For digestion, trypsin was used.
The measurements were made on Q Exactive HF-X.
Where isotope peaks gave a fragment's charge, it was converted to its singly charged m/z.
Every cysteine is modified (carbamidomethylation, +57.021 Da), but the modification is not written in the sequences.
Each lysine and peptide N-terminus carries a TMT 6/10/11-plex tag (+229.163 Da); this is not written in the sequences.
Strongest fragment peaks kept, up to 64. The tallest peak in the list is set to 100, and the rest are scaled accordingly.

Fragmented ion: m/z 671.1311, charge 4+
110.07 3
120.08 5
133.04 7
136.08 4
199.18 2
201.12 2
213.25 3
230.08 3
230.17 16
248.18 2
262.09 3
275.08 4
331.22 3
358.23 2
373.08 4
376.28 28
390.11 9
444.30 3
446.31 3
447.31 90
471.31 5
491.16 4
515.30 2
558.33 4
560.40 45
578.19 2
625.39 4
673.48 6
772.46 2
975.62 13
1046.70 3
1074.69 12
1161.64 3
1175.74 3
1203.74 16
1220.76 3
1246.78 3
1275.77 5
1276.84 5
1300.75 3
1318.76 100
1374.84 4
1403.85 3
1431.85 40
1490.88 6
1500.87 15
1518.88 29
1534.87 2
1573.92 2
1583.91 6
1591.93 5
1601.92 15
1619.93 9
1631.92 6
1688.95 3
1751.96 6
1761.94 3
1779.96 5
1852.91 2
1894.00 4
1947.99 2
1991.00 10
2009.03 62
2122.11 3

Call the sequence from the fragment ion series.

Converting the precursor at m/z 671.1311 (4+) to neutral mass gives 2680.495 Da.

Starting from water plus a proton (19.018), the y series reads from the C-terminus:
y1 376.28: +357.26 = K(+229.16)
y2 447.31: +71.03 = A
y3 560.40: +113.09 = L/I
y4 673.48: +113.08 = L/I
Step from the final y ion to the whole peptide (MH+): 2008.02 = a stretch that the mass alone does not identify

Take a proton (1.007) as the start and read the b series from the N-terminus:
b1 331.22: +330.21 = T with the terminal +229.16
b2 444.30: +113.08 = L/I
b 975.62: +531.32 = a stretch that the mass alone does not identify
b 1074.69: +99.07 = V
b 1203.74: +129.05 = E
b 1318.76: +115.02 = D
b 1431.85: +113.09 = L/I
b 1518.88: +87.03 = S
b 1619.93: +101.05 = T
b 1779.96: +160.03 = C(+57.02)
b 1894.00: +114.04 = N
b 2009.03: +115.03 = D
b 2122.11: +113.08 = L/I
Subtracting water and the last b ion from MH+: 541.38 = a stretch that the mass alone does not identify

Sequence with mass gaps: TL<531.32>VEDLSTCNDLLAK. L is written for L/I.

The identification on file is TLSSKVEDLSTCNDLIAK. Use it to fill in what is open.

SSK(tmt) weighs 531.322, for the gap of 531.32.
Peptide mass: 2680.493 Da (calculated).

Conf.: very strong
Fragment ions: 133.04 = C(cam) immonium, 201.12 = int(LS), 230.08 = int(ND), 230.17 = tag ion, 262.09 = int(TC), 275.08 = int(CN), 331.22 = b1+, 376.28 = y1+, 390.11 = int(CND), 444.30 = b2+, 447.31 = y2+, 491.16 = int(TCND), 560.40 = y3+, 673.48 = y4+, 975.62 = b5+, 1046.70 = a6+, 1074.69 = b6+, 1175.74 = a7+, 1203.74 = b7+, 1300.75 = b8-H2O+, 1318.76 = b8+, 1403.85 = a9+, 1431.85 = b9+, 1490.88 = a10+, 1500.87 = b10-H2O+, 1518.88 = b10+, 1591.93 = a11+, 1601.92 = b11-H2O+, 1619.93 = b11+, 1751.96 = a12+, 1761.94 = b12-H2O+, 1779.96 = b12+, 1894.00 = b13+, 1991.00 = b14-H2O+, 2009.03 = b14+, 2122.11 = b15+